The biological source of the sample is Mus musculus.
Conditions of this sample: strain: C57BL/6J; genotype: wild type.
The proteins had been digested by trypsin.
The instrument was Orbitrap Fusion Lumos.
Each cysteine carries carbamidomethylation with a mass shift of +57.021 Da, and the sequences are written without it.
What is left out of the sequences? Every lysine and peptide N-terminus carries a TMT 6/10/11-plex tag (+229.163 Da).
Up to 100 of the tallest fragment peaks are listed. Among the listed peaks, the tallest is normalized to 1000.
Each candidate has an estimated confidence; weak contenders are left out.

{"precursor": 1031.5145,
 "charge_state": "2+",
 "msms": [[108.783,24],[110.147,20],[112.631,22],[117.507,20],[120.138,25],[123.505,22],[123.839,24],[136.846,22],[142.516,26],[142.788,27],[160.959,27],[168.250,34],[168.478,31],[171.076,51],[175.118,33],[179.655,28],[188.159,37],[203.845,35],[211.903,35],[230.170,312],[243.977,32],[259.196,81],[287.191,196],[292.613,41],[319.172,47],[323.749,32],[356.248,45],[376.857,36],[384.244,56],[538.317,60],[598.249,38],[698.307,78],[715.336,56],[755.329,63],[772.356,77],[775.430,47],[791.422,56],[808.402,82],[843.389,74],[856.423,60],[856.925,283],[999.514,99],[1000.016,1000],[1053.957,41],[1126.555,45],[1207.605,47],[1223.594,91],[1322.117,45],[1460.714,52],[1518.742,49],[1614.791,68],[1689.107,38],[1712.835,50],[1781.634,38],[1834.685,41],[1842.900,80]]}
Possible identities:
1. GPPGPM(+15.99)GPP(+15.99)GLAGPP(+15.99)GESGR 55%
2. GPPGP(+15.99)MGPP(+15.99)GLAGPP(+15.99)GESGR 10%
The site of the modification is ambiguous.
Neutral mass: 2061.014 Da
Peak labels, taking the likeliest candidate: y1 (175.118), tag ion (230.170), a1 (259.196), b1 (287.191), y3 (319.172), a2 (356.248), b2 (384.244), b4 (538.317), y7-NH3 (698.307), y7 (715.336), y8-NH3 (755.329), y8 (772.356), b7-CH4SO (775.430), y9 (843.389), precursor-CH4SO²⁺ (999.514), y12 (1126.555), y13 (1223.594), y16-CH4SO (1460.714), y18-CH4SO (1614.791)